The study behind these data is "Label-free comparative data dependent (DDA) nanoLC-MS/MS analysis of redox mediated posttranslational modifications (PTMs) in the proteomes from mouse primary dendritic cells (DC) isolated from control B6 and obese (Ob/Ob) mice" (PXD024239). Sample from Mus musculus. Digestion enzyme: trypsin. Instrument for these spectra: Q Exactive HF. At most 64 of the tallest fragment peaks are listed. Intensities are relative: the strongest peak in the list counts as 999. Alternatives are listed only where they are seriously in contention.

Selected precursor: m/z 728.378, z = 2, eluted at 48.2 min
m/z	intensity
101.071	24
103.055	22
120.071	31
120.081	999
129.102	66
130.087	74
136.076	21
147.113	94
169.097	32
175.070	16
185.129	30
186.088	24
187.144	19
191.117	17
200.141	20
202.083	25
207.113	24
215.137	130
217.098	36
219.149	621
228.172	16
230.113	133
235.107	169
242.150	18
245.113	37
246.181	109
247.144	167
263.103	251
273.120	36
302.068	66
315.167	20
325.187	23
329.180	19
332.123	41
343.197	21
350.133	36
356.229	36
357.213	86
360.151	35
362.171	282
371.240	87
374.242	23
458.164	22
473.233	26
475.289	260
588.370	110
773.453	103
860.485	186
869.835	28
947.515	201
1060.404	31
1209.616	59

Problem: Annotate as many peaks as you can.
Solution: y1 (147.113), y2 (246.181), y3 (374.242), y4 (475.289), y5 (588.370), y7 (773.453), y8 (860.485), y9 (947.515), y11 (1209.616), b2 (247.144), b3 (362.171), y1-H2O (129.102), y1-NH3 (130.087), y2-H2O (228.172), y3-H2O (356.229), y3-NH3 (357.213), a2 (219.149), internal-SS (175.070), internal-GQ (186.088), internal-IT-CO (187.144), internal-FS-CO (207.113), internal-IT (215.137), internal-FS-H2O (217.098), internal-TQ (230.113), internal-FS (235.107), internal-QI (242.150), internal-FD (263.103), internal-SGQ (273.120), internal-QIT-H2O (325.187), internal-TQV (329.180), internal-DFS-H2O (332.123), internal-QIT (343.197), internal-DFS (350.133), internal-SSGQ (360.151), imm(Q) (101.071), imm(F) (120.081)

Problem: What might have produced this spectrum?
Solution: VFDFSSGQITQVK, probability 0.99

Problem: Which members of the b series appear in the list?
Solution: b2 and b3.